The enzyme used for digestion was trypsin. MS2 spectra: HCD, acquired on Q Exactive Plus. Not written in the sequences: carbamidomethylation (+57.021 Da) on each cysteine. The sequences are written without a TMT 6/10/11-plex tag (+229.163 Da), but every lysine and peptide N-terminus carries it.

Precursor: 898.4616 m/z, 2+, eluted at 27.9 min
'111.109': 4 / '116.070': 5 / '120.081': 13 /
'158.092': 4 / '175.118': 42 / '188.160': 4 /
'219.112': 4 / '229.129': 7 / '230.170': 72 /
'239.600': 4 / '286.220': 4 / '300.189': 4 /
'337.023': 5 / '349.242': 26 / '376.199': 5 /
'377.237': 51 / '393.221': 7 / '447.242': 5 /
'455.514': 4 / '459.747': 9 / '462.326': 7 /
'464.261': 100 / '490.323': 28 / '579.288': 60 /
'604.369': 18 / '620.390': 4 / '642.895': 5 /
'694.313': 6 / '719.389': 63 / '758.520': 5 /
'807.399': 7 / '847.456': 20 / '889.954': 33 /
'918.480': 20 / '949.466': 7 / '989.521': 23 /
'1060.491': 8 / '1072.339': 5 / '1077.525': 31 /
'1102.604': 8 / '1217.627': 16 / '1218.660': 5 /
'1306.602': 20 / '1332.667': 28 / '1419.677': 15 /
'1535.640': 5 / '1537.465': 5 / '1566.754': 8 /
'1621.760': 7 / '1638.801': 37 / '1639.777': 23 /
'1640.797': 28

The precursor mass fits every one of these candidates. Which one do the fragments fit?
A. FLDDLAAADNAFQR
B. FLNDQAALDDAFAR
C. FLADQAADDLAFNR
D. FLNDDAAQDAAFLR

B, which is FLNDQAALDDAFAR. Tally of matched b and y ions: 5 for A, 20 for B, 5 for C and 8 for D.

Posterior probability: 0.99
Fragment annotation: 120.081 [F immonium], 158.092 [y1-NH3], 175.118 [y1], 219.112 [internal-AF], 229.129 [y2-NH3], 230.170 [tag ion], 349.242 [a1], 376.199 [y3-NH3], 377.237 [b1], 393.221 [y3], 447.242 [y4-NH3], 462.326 [a2], 464.261 [y4], 490.323 [b2], 579.288 [y5], 604.369 [b3], 694.313 [y6], 719.389 [b4], 807.399 [y7], 847.456 [b5], 889.954 [precursor-NH3²⁺], 918.480 [b6], 949.466 [y9], 989.521 [b7], 1060.491 [y10-NH3], 1077.525 [y10], 1102.604 [b8], 1217.627 [b9], 1306.602 [y12], 1332.667 [b10], 1419.677 [y13]